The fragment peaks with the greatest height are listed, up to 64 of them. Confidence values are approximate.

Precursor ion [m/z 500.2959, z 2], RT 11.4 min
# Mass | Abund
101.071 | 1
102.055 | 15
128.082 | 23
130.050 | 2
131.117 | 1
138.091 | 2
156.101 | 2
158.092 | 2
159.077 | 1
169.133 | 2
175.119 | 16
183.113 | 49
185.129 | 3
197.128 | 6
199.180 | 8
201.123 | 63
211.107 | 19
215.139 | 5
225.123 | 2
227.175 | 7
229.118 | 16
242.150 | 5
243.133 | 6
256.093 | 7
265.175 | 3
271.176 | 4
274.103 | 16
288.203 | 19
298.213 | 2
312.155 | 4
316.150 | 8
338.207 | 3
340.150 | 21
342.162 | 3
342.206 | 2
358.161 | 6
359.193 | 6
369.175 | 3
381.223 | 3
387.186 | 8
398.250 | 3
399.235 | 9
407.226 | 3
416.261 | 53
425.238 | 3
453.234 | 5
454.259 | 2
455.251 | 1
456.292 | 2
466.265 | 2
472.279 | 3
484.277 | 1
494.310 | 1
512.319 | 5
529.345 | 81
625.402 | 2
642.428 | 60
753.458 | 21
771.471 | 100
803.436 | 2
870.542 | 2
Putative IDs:
1. EVELLQLR: near certain, 99%
Modifications: none; Calculated monoisotopic mass: 998.5760 Da; Matched intensity: 76%; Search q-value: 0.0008; Neutral mass: 998.577 Da; Residues the ladder does not order: none
Peak labels: 771.47: y6 | 529.35: y4 | 201.12: a2 | 642.43: y5 | 416.26: y3 | 753.46: y6-18 | 340.15: b3-18 | 211.11: b2-18 | 288.20: y2 | 175.12: y1 | 229.12: b2 | 102.06: a1 | 399.24: y3-17 | 199.18: int(LL-28) | 227.18: int(LL) | 243.13: int(EL) | 358.16: b3 | 215.14: int(EL-28) | 453.23: b4-18 | 512.32: y4-17 | 242.15: int(LQ) | 271.18: y2-17 | 265.18: y4(2+) | 398.25: y3-18 | 158.09: y1-17 | 225.12: int(EL-18) | 625.40: y5-17 | 870.54: y7 | 101.07: imm Q | 484.28: int(ELLQ)

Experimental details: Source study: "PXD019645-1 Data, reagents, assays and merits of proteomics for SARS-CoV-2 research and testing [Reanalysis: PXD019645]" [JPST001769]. The digest was prepared with trypsin. Analysis was carried out on Orbitrap Fusion Lumos.